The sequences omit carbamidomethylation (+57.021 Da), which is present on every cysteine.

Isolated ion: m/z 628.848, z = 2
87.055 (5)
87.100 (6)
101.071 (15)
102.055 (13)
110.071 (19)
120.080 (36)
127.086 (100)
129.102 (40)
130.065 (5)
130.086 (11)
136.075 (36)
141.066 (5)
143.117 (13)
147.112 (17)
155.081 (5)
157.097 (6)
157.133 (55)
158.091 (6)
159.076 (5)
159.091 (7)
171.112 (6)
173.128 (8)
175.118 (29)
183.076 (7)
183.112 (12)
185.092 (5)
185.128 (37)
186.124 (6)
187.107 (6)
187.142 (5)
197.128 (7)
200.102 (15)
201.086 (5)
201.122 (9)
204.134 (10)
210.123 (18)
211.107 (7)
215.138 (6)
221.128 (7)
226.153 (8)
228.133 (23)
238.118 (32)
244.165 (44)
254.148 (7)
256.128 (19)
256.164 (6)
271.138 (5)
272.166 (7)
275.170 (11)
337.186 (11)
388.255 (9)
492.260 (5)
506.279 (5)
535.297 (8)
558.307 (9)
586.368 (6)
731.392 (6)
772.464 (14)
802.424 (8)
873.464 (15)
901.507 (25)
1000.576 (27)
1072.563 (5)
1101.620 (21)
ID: AIAQAADEVLAGK - firm
Mods: none; Molecular formula: C54H93N15O19; Bonds covered: 9 of 12; Observed mass: 1255.681 Da
Peak labels:
87.055 (5) [unassigned]
87.100 (6) [unassigned]
101.071 (15) [immonium Q]
102.055 (13) [immonium E]
110.071 (19) [unassigned]
120.080 (36) [unassigned]
127.086 (100) [unassigned]
129.102 (40) [y1-18]
130.065 (5) [unassigned]
130.086 (11) [y1-17]
136.075 (36) [unassigned]
141.066 (5) [unassigned]
143.117 (13) [unassigned]
147.112 (17) [y1]
155.081 (5) [unassigned]
157.097 (6) [unassigned]
157.133 (55) [a2]
158.091 (6) [unassigned]
159.076 (5) [unassigned]
159.091 (7) [unassigned]
171.112 (6) [unassigned]
173.128 (8) [unassigned]
175.118 (29) [unassigned]
183.076 (7) [unassigned]
183.112 (12) [unassigned]
185.092 (5) [unassigned]
185.128 (37) [b2]
186.124 (6) [y2-18]
187.107 (6) [y2-17]
187.142 (5) [unassigned]
197.128 (7) [unassigned]
200.102 (15) [unassigned]
201.086 (5) [unassigned]
201.122 (9) [unassigned]
204.134 (10) [y2]
210.123 (18) [unassigned]
211.107 (7) [unassigned]
215.138 (6) [unassigned]
221.128 (7) [unassigned]
226.153 (8) [unassigned]
228.133 (23) [unassigned]
238.118 (32) [unassigned]
244.165 (44) [unassigned]
254.148 (7) [unassigned]
256.128 (19) [unassigned]
256.164 (6) [b3]
271.138 (5) [int(AQA)]
272.166 (7) [unassigned]
275.170 (11) [y3]
337.186 (11) [unassigned]
388.255 (9) [y4]
492.260 (5) [y10-18^2]
506.279 (5) [unassigned]
535.297 (8) [unassigned]
558.307 (9) [unassigned]
586.368 (6) [unassigned]
731.392 (6) [y7]
772.464 (14) [unassigned]
802.424 (8) [y8]
873.464 (15) [y9]
901.507 (25) [unassigned]
1000.576 (27) [unassigned]
1072.563 (5) [y11]
1101.620 (21) [unassigned]

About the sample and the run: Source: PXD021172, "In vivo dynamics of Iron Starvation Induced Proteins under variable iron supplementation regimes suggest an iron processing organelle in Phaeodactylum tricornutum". Sample organism: Phaeodactylum tricornutum. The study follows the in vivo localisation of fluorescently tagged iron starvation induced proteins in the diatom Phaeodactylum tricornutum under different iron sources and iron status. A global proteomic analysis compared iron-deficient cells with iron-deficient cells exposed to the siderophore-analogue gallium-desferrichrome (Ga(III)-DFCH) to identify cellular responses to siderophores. Experimental condition: material: cells. Enzyme used for proteolysis: trypsin. Instrument | Q Exactive Plus.